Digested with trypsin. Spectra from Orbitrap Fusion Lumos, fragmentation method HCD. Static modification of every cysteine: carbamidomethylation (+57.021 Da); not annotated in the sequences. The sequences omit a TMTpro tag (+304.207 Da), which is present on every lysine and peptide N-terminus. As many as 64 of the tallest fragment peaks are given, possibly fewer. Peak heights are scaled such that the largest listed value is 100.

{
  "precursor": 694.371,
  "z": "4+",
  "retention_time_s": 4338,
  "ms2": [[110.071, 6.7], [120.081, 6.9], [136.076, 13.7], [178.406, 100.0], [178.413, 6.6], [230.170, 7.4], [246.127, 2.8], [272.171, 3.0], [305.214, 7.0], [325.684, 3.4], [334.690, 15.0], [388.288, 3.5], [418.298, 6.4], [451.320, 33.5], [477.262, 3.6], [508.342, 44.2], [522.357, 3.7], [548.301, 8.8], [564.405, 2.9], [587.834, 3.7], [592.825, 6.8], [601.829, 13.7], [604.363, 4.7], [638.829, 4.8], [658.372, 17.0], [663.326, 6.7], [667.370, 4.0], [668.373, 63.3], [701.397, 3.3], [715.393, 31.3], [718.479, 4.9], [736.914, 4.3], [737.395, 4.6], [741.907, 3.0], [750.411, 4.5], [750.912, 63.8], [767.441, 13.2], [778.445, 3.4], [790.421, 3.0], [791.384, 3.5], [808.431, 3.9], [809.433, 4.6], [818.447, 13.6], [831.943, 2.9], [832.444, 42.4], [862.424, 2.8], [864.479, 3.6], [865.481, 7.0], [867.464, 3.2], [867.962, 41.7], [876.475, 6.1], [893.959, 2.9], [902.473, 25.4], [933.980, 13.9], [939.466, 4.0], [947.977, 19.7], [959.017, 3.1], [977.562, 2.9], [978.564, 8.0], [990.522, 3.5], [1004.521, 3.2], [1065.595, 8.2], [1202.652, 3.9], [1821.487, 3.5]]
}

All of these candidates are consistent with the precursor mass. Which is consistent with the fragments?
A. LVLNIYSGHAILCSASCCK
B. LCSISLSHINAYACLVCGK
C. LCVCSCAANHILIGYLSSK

LCSISLSHINAYACLVCGK, labeled B. Matched b and y fragment ions: 3 for A, 19 for B and 2 for C.

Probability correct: 0.99
Labelled peaks: immonium H = 110.071 | immonium Y = 136.076 | whole tag = 305.214 | y3++ = 334.690 | b1+ = 418.298 | y1+ = 451.320 | y2+ = 508.342 | b8-H2O++ = 592.825 | b8++ = 601.829 | b9++ = 658.372 | y3+ = 668.373 | b10++ = 715.393 | b11-H2O++ = 741.907 | y4-NH3+ = 750.411 | b11++ = 750.912 | y4+ = 767.441 | b4+ = 778.445 | b12++ = 832.444 | b5+ = 865.481 | b13++ = 867.962 | b14-NH3++ = 939.466 | b14++ = 947.977 | b6+ = 978.564 | b15++ = 1004.521 | b7+ = 1065.595 | b8+ = 1202.652